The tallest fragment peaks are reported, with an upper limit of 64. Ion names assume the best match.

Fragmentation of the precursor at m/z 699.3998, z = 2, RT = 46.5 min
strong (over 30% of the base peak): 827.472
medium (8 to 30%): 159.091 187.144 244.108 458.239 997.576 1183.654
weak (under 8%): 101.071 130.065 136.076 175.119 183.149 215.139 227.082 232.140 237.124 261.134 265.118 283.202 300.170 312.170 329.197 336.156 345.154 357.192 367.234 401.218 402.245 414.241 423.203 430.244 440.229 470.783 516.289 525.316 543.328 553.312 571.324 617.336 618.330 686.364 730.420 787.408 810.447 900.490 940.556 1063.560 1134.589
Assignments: 159.091 (imm. W), 175.119 (y1), 187.144 (a2), 215.139 (b2), 232.140 (y2), 244.108 (internal WG), 300.170 (internal IW), 357.192 (internal IWG), 401.218 (b3), 402.245 (y4), 414.241 (y8++), 430.244 (a4), 440.229 (b4-H2O), 458.239 (b4), 470.783 (y9++), 516.289 (y5), 543.328 (a5), 553.312 (b5-H2O), 571.324 (b5), 617.336 (y6), 730.420 (y7), 810.447 (y8-NH3), 827.472 (y8), 940.556 (y9), 997.576 (y10), 1183.654 (y11)
Possible peptides:
  TIWGIPITNAVGR - 0.99
PTMs: none; Formula: C64H104N18O17; Calculated mass: 1396.7827 Da; Cleavages seen: 10 of 12; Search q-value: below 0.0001; From protein: Uncharacterized protein (NEZAVI_LOCUS11039, A0A9P0MP64); Location: 3822-3834; Residues whose order the peaks leave open: T1-I2, A10-V11
Probable second peptide in the scan: TYAYLTPDLWR, 2+, precursor 699.86. Ions: 265.118 (b2), 336.156 (b3), 686.364 (y5), 787.408 (y6), 900.490 (y7), 1063.560 (y8), 1134.589 (y9)

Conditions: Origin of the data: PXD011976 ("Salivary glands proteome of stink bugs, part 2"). Biological source: Nezara viridula. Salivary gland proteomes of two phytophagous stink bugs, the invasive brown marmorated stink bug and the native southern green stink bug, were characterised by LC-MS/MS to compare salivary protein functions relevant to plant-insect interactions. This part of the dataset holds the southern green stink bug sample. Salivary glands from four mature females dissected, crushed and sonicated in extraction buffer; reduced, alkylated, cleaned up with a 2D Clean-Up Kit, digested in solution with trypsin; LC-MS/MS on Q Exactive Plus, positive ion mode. The sample: material: salivary glands; sex and stage: mature female; extract: soluble protein extract, trypsin digest. Peptides were produced with trypsin as the protease. Instrument: Q Exactive Plus.